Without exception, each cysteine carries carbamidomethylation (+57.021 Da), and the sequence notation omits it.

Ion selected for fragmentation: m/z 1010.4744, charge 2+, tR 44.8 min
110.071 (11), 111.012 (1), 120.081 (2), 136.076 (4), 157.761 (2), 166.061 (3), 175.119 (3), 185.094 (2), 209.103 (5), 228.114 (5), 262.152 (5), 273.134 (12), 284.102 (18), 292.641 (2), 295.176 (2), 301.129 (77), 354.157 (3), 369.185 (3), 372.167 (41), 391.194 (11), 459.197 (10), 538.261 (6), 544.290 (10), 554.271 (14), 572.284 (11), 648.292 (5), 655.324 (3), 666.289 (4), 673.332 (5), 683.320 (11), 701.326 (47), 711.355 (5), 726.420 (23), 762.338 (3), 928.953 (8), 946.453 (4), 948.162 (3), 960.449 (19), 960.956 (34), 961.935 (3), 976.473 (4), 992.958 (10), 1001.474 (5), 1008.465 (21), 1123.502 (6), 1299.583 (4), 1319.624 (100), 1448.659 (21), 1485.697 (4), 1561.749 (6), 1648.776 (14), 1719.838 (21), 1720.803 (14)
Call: YHASLEPVDFVNAADESR
Probability correct: 99%
Modified residues: none; Formula: C88H130N24O31; Theoretical neutral mass: 2018.9334 Da; Precursor mass error: +0.4 ppm; Intensity explained: 73%; Bonds covered: 13 of 17; From protein: Serpin B13 (SERPINB13, Q9UIV8); Residues: 128-145; Neutral mass: 2018.934 Da; Order not shown by the fragments: P7-V8, F10-V11, A13-D15
Peak identities:
110.071 11 Imm-H
111.012 1 none
120.081 2 Imm-F
136.076 4 Imm-Y
157.761 2 none
166.061 3 none
175.119 3 y1
185.094 2 none
209.103 5 internal-HA
228.114 5 none
262.152 5 y2
273.134 12 a2
284.102 18 none
292.641 2 none
295.176 2 none
301.129 77 b2
354.157 3 b3-H2O
369.185 3 none
372.167 41 b3
391.194 11 y3
459.197 10 b4
538.261 6 none
544.290 10 a5
554.271 14 b5-H2O
572.284 11 b5
648.292 5 y6
655.324 3 none
666.289 4 none
673.332 5 a6
683.320 11 b6-H2O
701.326 47 b6
711.355 5 none
726.420 23 none
762.338 3 y7
928.953 8 y17^2
946.453 4 none
948.162 3 none
960.449 19 none
960.956 34 none
961.935 3 none
976.473 4 none
992.958 10 none
1001.474 5 p-H2O^2
1008.465 21 y9
1123.502 6 y10
1299.583 4 none
1319.624 100 y12
1448.659 21 y13
1485.697 4 none
1561.749 6 y14
1648.776 14 y15
1719.838 21 y16
1720.803 14 none

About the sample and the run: Organism of origin: Homo sapiens. Ion dissociation was performed by HCD.